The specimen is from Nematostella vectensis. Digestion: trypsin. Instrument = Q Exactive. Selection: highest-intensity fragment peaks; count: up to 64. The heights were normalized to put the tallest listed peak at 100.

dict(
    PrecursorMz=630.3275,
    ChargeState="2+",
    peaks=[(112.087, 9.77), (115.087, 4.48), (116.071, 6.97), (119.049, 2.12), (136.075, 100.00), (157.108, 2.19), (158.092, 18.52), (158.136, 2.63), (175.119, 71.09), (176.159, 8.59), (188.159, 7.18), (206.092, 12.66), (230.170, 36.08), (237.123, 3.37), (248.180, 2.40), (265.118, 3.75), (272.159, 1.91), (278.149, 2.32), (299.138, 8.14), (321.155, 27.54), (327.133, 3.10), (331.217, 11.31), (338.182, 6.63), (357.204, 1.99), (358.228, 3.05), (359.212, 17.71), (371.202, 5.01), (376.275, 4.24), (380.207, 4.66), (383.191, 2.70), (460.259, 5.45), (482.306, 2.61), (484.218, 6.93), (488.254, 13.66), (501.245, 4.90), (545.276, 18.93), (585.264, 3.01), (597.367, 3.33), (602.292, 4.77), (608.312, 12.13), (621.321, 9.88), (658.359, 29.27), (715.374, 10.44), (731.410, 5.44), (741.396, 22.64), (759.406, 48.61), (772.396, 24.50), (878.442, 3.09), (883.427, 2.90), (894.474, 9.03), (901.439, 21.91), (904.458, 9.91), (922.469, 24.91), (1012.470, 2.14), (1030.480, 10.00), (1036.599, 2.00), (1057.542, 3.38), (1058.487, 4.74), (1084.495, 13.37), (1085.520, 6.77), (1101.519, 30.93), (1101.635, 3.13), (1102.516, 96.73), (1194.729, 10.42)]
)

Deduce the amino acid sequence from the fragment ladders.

The precursor ion (m/z 630.3275, charge 2+) has a neutral mass of 1258.640 Da.

y ions: C-terminus first, starting mass water plus a proton (19.018):
y1 175.119: +156.101 = R
y2 338.182: +163.063 = Y
y3 501.245: +163.063 = Y
y4 602.292: +101.047 = T
y5 715.374: +113.082 = L/I
y6 772.396: +57.022 = G
y7 901.439: +129.043 = E
The whole peptide (MH+) lies 358.21 above the last y ion, matching E with the terminal +229.16

b series from the N-terminal end, starting value H+ (1.007):
b1 359.212: +358.205 = E with the terminal +229.16
b2 488.254: +129.042 = E
b3 545.276: +57.022 = G
b4 658.359: +113.083 = L/I
b5 759.406: +101.047 = T
b6 922.469: +163.063 = Y
From the last b ion to the whole peptide (MH+ - H2O): 319.17 = possibly R + Y (order not shown)

[+229.1629]-EEGLTYYR, calculated mass 1258.640 Da, is the peptide that was matched. The masses do not tell L from I, so that choice is not read from the ladders.

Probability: 99%
Annotation:
Imm-R-NH3	112.087
Imm-Y	136.075
y1-H2O+	157.108
y1-NH3+	158.092
y1+	175.119
tag ion	230.170
TY-CO internal	237.123
TY internal	265.118
GLT internal	272.159
YY-CO internal	299.138
y2-NH3+	321.155
YY internal	327.133
a1+	331.217
y2+	338.182
b1+	359.212
a2+	460.259
y3-NH3+	484.218
b2+	488.254
y3+	501.245
b3+	545.276
y4-NH3+	585.264
y4+	602.292
p-H2O++	621.321
b4+	658.359
y5+	715.374
a5+	731.410
b5-H2O+	741.396
b5+	759.406
y6+	772.396
y7-H2O+	883.427
a6+	894.474
y7+	901.439
b6-H2O+	904.458
b6+	922.469